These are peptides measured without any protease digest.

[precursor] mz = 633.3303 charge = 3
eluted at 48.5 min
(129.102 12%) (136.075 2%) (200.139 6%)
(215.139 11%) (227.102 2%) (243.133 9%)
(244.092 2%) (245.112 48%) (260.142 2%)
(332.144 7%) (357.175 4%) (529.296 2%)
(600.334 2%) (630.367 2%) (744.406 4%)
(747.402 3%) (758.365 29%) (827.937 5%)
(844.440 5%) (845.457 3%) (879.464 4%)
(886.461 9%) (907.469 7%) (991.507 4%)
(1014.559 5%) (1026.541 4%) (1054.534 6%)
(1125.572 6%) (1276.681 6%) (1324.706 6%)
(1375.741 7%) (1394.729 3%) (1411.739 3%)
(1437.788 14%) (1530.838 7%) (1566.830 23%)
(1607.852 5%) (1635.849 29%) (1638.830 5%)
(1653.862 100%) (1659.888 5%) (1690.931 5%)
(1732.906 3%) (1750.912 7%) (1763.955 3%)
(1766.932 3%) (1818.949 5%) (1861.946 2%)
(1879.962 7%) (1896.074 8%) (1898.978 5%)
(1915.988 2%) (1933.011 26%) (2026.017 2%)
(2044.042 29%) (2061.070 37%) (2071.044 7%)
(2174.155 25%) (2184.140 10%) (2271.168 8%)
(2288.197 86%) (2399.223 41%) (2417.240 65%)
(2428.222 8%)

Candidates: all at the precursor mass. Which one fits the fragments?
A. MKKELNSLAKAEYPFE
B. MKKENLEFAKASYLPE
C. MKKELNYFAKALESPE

C

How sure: 0.99
Fragment assignments: 245.112 [y2] | 332.144 [y3] | 844.440 [y8] | 991.507 [y9] | 1638.830 [y14] | 1766.932 [y15] | 260.142 [b2] | 630.367 [b5] | 744.406 [b6] | 907.469 [b7] | 1054.534 [b8] | 1125.572 [b9] | 1324.706 [b11] | 1437.788 [b12] | 1566.830 [b13] | 1653.862 [b14] | 1750.912 [b15] | 227.102 [y2-H2O] | 1635.849 [b14-H2O] | 1732.906 [b15-H2O] | 1026.541 [a8] | 136.075 [imm. Y]
Looks chimeric with: IENIQNEWKVYVKKPLDREE, charge 4, m/z 633.34; its peaks: 243.133 [b2] | 357.175 [b3] | 758.365 [y6] | 886.461 [y7] | 1014.559 [y8] | 1276.681 [y10] | 1933.011 [y15] | 2061.070 [y16] | 2174.155 [y17] | 2288.197 [y18] | 2417.240 [y19]